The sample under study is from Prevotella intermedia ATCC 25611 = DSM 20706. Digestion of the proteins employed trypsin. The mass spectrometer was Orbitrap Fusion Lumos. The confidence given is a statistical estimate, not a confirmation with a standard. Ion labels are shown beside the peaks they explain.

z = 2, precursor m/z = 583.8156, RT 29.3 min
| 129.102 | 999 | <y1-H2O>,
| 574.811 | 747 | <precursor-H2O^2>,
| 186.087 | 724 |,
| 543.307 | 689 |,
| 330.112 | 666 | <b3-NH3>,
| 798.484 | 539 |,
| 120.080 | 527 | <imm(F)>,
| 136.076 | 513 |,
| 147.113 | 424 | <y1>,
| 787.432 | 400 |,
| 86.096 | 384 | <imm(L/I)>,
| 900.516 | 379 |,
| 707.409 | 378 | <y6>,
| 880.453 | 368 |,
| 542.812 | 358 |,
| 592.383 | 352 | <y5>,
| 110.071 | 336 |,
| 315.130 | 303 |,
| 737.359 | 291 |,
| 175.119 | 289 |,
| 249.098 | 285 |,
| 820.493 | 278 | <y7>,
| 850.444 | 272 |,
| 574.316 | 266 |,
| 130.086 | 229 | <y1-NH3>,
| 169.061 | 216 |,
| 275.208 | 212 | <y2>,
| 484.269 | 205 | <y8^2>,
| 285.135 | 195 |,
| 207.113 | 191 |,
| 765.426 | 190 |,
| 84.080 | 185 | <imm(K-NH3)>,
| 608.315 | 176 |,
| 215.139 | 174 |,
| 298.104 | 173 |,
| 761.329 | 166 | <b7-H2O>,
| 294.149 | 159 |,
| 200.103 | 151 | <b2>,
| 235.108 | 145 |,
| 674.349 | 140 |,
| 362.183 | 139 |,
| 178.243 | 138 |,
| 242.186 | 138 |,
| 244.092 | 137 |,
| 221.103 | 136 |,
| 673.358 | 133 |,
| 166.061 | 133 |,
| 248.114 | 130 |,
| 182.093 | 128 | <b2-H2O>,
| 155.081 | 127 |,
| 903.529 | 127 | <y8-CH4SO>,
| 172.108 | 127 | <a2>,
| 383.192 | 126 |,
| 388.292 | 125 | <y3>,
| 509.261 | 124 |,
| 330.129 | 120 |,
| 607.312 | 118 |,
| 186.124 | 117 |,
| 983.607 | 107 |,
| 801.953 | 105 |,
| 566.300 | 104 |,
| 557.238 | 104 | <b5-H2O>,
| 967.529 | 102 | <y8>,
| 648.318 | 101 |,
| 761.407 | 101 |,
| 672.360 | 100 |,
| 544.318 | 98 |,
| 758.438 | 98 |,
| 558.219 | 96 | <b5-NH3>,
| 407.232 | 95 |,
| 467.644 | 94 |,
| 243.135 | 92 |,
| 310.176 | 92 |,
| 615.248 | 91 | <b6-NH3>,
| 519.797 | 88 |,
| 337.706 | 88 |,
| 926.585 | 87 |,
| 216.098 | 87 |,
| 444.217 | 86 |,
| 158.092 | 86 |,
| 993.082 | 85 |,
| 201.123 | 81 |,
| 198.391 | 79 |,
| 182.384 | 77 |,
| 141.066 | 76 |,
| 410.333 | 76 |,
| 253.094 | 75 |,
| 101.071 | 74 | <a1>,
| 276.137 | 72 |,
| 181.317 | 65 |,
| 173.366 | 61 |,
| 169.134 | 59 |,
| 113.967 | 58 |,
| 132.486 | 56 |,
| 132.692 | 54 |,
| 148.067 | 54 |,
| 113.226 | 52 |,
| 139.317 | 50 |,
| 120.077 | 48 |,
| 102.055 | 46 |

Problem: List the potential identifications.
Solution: QAM[Oxidation]LDGFLKK (0.99)